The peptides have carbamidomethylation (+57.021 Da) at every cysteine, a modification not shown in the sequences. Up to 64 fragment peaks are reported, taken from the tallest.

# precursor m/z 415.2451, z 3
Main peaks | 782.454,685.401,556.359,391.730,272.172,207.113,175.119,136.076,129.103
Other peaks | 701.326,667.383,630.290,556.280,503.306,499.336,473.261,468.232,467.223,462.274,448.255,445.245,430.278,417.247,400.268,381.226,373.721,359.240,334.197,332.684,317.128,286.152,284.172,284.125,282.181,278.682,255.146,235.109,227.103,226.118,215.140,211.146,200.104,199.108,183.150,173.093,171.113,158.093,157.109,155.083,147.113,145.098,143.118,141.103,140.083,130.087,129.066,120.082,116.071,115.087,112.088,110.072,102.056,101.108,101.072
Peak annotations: 175.119 (y1); 272.172 (y2); 400.268 (y3); 499.336 (y4); 556.359 (y5); 278.682 (y5^2); 685.401 (y6); 782.454 (y7); 391.730 (y7^2); 473.261 (y8^2); 462.274 (b4); 157.109 (y1-H2O); 158.093 (y1-NH3); 255.146 (y2-NH3); 667.383 (y6-H2O); 334.197 (y6-H2O^2); 211.146 (b2-NH3); 282.181 (b3-NH3); 141.103 (b3-H2O^2); 445.245 (b4-NH3); 101.108 (a1); 143.118 (internal VA-CO); 171.113 (internal VA); 199.108 (internal PE-CO); 207.113 (internal AY-CO); 227.103 (internal PE); 235.109 (internal AY); 284.125 (internal PEG); 102.056 (E immonium); 112.088 (R-NH3 immonium); 136.076 (Y immonium)
Peptide candidates:
#1 KVAYPEGVKPR, 99%
Monoisotopic mass: 1242.7085 Da | Precursor error: +4.0 ppm | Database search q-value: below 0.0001 | Organism: Neurospora crassa | Neutral mass: 1242.713 Da | Order not shown by the fragments: K1-A3

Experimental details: The material is from Neurospora crassa. Sample conditions: strain: FGSC 2489; genotype: wild type; medium: Vogel's salts, pre-grown on 2% sucrose; treatment: cellobiose; dose: 0.5%; time: 2 minute. Peptides were produced with trypsin as the protease. Note that the instrument was Q Exactive.